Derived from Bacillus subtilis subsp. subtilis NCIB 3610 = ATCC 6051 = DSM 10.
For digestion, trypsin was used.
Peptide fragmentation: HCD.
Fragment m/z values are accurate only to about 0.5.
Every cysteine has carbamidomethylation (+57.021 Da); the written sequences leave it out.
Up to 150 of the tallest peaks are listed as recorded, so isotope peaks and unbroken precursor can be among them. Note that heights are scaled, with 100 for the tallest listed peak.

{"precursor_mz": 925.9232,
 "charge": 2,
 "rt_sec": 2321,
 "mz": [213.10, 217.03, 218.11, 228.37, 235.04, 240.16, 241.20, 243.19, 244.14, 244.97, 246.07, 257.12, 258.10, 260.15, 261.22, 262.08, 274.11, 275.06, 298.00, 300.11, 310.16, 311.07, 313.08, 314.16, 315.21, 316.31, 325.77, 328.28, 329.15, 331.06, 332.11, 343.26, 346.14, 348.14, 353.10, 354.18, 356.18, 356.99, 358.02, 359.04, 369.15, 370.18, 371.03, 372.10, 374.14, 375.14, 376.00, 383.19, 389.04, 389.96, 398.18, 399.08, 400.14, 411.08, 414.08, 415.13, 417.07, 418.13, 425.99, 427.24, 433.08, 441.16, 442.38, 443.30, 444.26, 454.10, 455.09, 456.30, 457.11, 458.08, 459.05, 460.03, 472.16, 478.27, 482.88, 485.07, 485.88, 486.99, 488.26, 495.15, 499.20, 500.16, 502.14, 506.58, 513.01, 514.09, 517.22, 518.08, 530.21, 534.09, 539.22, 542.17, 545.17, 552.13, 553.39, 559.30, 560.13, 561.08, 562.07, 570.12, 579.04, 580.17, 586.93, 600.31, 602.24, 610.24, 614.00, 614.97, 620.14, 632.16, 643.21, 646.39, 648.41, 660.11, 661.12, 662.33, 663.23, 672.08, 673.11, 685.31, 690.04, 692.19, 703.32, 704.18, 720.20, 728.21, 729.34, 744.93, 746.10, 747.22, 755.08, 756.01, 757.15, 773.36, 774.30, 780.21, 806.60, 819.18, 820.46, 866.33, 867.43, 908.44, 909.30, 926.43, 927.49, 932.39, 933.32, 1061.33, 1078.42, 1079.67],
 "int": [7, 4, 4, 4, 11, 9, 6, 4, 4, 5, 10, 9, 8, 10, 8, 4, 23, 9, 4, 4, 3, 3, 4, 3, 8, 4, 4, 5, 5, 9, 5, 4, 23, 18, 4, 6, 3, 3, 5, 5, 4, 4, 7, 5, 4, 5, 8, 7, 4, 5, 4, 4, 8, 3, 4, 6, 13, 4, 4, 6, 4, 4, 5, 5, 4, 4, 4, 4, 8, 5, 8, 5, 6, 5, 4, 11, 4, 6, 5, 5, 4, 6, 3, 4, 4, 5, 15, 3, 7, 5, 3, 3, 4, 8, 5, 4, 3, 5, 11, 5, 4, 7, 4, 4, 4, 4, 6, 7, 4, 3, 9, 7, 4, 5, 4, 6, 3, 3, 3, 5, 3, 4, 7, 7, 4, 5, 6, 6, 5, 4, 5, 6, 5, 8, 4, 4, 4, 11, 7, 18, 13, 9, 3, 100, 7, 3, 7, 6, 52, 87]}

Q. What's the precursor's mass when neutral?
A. Mass (neutral) 1849.832 Da, computed as (m/z − 1.00728) × 2.

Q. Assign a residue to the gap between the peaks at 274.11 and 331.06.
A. Measured gap 56.95 versus residue mass 57.02: a match to glycine (G).

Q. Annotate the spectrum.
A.
a2: 246.07
y2: 260.15
b2: 274.11
b3-H2O: 313.08
b3: 331.06
b4-H2O: 441.16
b4: 459.05
y4-H2O: 499.20
a5: 502.14
y4: 517.22
y4 M+1: 518.08
b5: 530.21
b6-NH3: 570.12
y5: 646.39
y6-H2O: 685.31
y6: 703.32
b7: 773.36
b7 M+1: 774.30
y7: 866.33
y7 M+1: 867.43
y9: 1078.42

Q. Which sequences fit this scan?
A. LCGQAGWPDYGEQELK
Estimated probability: 0.99

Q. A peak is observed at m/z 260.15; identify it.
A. m/z 260.15 is identified as y2, representing the last 2 residues (LK), charge 1+.